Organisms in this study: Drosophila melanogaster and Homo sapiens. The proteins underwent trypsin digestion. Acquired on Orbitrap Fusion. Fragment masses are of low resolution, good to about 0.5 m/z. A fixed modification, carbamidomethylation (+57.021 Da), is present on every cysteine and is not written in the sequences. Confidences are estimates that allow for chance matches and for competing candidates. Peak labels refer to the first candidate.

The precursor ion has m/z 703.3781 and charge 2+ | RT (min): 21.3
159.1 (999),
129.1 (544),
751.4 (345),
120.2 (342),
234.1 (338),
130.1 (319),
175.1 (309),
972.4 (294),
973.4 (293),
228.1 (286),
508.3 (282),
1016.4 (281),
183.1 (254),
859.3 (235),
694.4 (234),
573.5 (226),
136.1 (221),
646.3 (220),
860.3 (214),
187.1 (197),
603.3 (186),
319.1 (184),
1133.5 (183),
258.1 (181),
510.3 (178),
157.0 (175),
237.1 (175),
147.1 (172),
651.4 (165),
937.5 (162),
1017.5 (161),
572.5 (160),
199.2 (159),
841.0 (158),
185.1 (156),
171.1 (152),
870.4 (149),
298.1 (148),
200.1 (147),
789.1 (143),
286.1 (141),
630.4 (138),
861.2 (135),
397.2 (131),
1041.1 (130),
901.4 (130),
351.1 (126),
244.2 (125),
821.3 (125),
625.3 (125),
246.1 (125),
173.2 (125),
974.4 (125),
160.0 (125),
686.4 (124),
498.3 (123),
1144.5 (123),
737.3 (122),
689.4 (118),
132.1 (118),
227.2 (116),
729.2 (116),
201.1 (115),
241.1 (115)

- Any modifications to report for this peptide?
  Negative.

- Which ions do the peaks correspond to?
  - F immonium, 120.2
- y_1-H2O, 129.1
- Y immonium, 136.1
- y_1, 147.1
- a_2, 234.1
- b_2-H2O, 244.2
- y_3, 397.2
- y_4, 510.3
- y_5, 625.3
- parent-H2O 2+, 694.4
- y_7, 901.4
- y_8, 1016.4
- y_8 iso1, 1017.5
- y_9, 1144.5

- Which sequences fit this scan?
  NFKDYIDLHIK
Probability correct: 0.99

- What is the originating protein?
  DNA topoisomerase 2 (Top2, P15348, Drosophila melanogaster), residues 247 to 257.

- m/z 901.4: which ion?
  The peak at m/z 901.4 belongs to y_7, i.e. the last 7 residues (YIDLHIK), charge 1+.

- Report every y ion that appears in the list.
  y1, y3, y4, y5, y7, y8 and y9.

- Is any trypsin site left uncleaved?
  Count: 1. Location: after K3.